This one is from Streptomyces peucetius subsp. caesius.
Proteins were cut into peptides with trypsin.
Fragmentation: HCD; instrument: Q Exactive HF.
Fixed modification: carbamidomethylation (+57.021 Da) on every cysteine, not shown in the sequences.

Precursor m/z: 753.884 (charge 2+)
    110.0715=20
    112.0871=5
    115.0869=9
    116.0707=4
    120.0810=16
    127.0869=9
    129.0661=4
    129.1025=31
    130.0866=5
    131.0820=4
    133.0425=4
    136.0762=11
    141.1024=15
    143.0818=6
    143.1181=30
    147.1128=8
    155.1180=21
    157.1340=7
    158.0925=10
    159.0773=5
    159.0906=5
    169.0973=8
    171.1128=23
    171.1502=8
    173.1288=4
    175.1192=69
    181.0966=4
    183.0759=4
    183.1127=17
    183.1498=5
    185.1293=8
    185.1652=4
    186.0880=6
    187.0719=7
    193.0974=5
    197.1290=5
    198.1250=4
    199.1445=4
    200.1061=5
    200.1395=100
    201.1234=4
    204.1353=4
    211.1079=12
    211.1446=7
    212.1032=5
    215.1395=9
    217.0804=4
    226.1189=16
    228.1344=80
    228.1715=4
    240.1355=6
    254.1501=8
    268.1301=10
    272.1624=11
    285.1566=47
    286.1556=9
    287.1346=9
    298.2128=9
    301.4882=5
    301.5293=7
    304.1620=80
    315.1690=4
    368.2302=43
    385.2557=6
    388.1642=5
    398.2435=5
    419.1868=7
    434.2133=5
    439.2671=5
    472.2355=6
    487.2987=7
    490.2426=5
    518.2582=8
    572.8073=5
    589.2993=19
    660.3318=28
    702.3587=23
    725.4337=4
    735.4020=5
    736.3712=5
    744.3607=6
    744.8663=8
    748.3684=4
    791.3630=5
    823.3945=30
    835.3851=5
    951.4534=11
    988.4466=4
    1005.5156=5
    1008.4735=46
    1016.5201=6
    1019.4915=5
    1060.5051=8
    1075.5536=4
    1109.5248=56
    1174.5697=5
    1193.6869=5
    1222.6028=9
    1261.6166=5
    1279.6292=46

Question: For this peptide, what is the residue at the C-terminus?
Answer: It is arginine (R).

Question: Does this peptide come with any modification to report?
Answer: None to report.

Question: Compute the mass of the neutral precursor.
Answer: 1505.753 Da, the result of (m/z minus 1.00728) times 2.

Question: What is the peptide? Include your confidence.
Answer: NIGLTGQYAAVDER (confident, 99%)

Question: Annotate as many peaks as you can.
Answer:
175.1192,y1
304.1620,y2
419.1868,y3
518.2582,y4
589.2993,y5
660.3318,y6
823.3945,y7
951.4534,y8
1008.4735,y9
1109.5248,y10
1222.6028,y11
1279.6292,y12
228.1344,b2
285.1566,b3
398.2435,b4
158.0925,y1-NH3
287.1346,y2-NH3
1261.6166,y12-H2O
211.1079,b2-NH3
268.1301,b3-NH3
200.1395,a2
115.0869,AA-CO internal
131.0820,TG-CO internal
143.0818,AA internal
143.1181,IG-CO internal
159.0773,TG internal
171.1128,IG internal
186.0880,GQ internal
197.1290,LT-H2O internal
215.1395,LT internal
254.1501,GLT-H2O internal
272.1624,GLT internal
112.0871,immonium R-NH3
136.0762,immonium Y

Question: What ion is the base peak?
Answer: m/z 200.1395 is assigned as a2, that is, the first 2 residues (NI), charge 1+, minus CO.